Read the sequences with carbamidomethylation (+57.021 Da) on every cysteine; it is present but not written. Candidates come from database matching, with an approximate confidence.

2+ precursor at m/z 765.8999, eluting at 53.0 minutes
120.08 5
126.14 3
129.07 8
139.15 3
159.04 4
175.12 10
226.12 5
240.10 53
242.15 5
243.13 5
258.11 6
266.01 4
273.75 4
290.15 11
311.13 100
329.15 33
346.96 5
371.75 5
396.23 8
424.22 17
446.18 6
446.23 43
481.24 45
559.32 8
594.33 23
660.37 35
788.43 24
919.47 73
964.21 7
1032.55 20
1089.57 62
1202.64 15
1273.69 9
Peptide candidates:
1. EQALGIMQTLGVDR (confident, 99%)
PTMs: none; Chemical formula: C64H111N19O22S; Precursor error: -1.3 ppm; Share of listed intensity explained: 87%; Bonds covered: 11 of 13
Assigned peaks: 175.12: y1, 240.10: b2-H2O, 242.15: int ALG, 258.11: b2, 290.15: y2, 311.13: b3-H2O, 329.15: b3, 424.22: b4-H2O, 446.23: y4, 481.24: b5-H2O, 559.32: y5, 594.33: b6-H2O, 660.37: y6, 788.43: y7, 919.47: y8, 1032.55: y9, 1089.57: y10, 1273.69: y12

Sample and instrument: Taxonomy: Homo sapiens. Ions fragmented via HCD.